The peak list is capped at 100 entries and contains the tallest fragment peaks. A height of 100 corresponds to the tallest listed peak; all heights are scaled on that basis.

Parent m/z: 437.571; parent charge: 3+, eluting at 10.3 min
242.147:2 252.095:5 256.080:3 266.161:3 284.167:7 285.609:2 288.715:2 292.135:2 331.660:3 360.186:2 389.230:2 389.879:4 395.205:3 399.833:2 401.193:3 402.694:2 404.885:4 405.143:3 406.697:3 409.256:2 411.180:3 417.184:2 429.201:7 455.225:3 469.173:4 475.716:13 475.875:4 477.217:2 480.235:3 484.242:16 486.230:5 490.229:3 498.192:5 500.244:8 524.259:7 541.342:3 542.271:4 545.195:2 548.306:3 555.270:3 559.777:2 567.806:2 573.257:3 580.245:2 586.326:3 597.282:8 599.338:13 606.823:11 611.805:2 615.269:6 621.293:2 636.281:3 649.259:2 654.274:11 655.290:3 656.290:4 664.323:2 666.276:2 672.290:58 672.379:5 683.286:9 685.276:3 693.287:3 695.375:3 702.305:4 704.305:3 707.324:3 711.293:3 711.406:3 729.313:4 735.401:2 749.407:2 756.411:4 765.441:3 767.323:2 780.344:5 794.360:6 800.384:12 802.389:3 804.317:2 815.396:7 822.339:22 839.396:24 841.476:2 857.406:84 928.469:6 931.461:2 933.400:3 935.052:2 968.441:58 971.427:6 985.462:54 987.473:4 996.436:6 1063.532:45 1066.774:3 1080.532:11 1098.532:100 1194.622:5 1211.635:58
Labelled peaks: y2 +HK at 284.17, y4 +SE at 500.24, y5 +D at 615.27, y6 +G at 672.29, y7 +K at 800.38, y8 +G at 857.41, y8 2+ at 429.20, y9 +Q at 985.46, y11 +LL at 1211.64, y2-H2O at 266.16, y3-H2O at 395.21, y6-H2O at 654.27, y8-H2O at 839.40, y9-NH3 at 968.44, y10-H2O at 1080.53, int LQ at 242.15
Possible sequences:
  VLLQGKGDSEHK - very high
Modifications: none | Chemical formula: C56H95N17O19 | Monoisotopic mass: 1309.6990 Da | Bond coverage: 8 of 11 | Source protein: Myosin-9 (MYH9, P35579) | Protein positions: 1235-1246 | Precursor neutral mass: 1309.691 Da | Stretches of unproven order: S9-E10, H11-K12

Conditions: The material is from Homo sapiens. Experimental condition: material: esophageal biopsy. The sample was digested using trypsin. Data were collected on timsTOF Pro 2.